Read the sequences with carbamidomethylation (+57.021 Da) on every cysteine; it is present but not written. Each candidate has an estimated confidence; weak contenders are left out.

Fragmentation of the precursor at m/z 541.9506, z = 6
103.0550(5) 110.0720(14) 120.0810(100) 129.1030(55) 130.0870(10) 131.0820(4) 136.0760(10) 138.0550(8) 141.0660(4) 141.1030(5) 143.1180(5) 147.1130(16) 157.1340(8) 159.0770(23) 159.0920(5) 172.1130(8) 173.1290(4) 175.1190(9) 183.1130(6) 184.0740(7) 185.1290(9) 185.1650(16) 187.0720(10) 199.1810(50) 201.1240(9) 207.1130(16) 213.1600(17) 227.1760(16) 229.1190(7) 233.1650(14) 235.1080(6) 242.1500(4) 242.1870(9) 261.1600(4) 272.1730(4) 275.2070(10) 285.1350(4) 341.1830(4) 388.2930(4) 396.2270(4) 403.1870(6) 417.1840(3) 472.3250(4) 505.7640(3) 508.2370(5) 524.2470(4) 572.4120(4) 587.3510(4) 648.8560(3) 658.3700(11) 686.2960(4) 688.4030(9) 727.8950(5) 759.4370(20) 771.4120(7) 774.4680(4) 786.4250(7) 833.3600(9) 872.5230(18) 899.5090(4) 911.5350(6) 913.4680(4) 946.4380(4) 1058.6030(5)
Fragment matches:
* 147.11 = y1
* 275.21 = y2
* 388.29 = y3
* 572.41 = y5
* 774.47 = y7
* 911.54 = y8
* 1058.60 = y9
* 648.86 = y11++
* 727.90 = y13++
* 771.41 = y14++
* 227.18 = b2
* 129.10 = y1-H2O
* 130.09 = y1-NH3
* 199.18 = a2
* 341.18 = internal-PDK
* 686.30 = internal-PDKNCA
* 110.07 = imm H
* 120.08 = imm F
Peptide candidates: {"LLPDKNCAFISFLDASSATHFHSDAILKK": "90%"}
Modified residues: only the fixed ones
Formula: C147H228N38O43S
Mass error: +1.7 ppm
Intensity explained: 47%
From protein: Differentiation regulator (NCU06459, Q7RYW0)
Residues: 232-260
Species: Neurospora crassa
Neutral mass: 3245.660 Da
Stretches of unproven order: P3-A15, S17-A18, T19-H20, S23-D24, A25-I26

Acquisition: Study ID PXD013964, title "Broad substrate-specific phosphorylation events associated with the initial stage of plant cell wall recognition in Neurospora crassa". The sample was sourced from Neurospora crassa. Sample conditions: strain: FGSC 2489; genotype: wild type; medium: Vogel's salts, pre-grown on 2% sucrose; treatment: D-galacturonic acid + L-rhamnose; dose: 1 mM each; time: 2 minute. The peptides come from proteins digested with trypsin. Mass spectrometer: Q Exactive.